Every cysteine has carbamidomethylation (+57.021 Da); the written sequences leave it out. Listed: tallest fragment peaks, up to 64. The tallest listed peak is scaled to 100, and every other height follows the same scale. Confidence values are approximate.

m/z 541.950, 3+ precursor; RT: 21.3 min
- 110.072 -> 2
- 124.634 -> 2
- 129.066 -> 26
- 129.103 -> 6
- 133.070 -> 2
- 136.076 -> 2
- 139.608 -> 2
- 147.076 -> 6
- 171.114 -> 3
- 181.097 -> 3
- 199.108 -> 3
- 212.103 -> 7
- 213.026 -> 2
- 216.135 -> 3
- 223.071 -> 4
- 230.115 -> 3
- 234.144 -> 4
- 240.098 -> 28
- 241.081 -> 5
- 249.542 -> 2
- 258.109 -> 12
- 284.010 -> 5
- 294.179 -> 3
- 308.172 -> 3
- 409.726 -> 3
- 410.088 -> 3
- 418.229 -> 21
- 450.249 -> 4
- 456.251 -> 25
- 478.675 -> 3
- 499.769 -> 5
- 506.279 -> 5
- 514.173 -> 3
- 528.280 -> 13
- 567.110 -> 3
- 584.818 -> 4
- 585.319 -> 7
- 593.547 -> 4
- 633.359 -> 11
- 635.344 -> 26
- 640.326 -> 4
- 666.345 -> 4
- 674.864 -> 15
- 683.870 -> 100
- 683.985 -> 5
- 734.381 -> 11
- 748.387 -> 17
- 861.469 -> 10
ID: EQPTLGHLDSKPSSK (prob. 0.99)
Chemical formula: C69H114N20O25
Explained intensity: 73%
Cleavages seen: 10 of 14
Stretches of unproven order: E1-Q2, S10-K11, P12-S13, S14-K15
Fragment assignments:
- 110.072 -> 2 Imm-H
- 124.634 -> 2 ?
- 129.066 -> 26 ?
- 129.103 -> 6 y1-H2O
- 133.070 -> 2 ?
- 136.076 -> 2 ?
- 139.608 -> 2 ?
- 147.076 -> 6 ?
- 171.114 -> 3 internal LG
- 181.097 -> 3 internal PT-H2O
- 199.108 -> 3 internal PT
- 212.103 -> 7 ?
- 213.026 -> 2 ?
- 216.135 -> 3 y2-H2O
- 223.071 -> 4 ?
- 230.115 -> 3 a2
- 234.144 -> 4 y2
- 240.098 -> 28 b2-H2O
- 241.081 -> 5 b2-NH3
- 249.542 -> 2 ?
- 258.109 -> 12 b2
- 284.010 -> 5 ?
- 294.179 -> 3 ?
- 308.172 -> 3 internal LGH
- 409.726 -> 3 ?
- 410.088 -> 3 ?
- 418.229 -> 21 y4
- 450.249 -> 4 ?
- 456.251 -> 25 y13^3+
- 478.675 -> 3 ?
- 499.769 -> 5 y9^2+
- 506.279 -> 5 ?
- 514.173 -> 3 ?
- 528.280 -> 13 y10^2+
- 567.110 -> 3 ?
- 584.818 -> 4 y11^2+
- 585.319 -> 7 ?
- 593.547 -> 4 ?
- 633.359 -> 11 y6
- 635.344 -> 26 y12^2+
- 640.326 -> 4 ?
- 666.345 -> 4 ?
- 674.864 -> 15 y13-H2O^2+
- 683.870 -> 100 y13^2+
- 683.985 -> 5 ?
- 734.381 -> 11 ?
- 748.387 -> 17 y7
- 861.469 -> 10 y8

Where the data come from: Organism of origin: Homo sapiens. Fragmentation mode: HCD.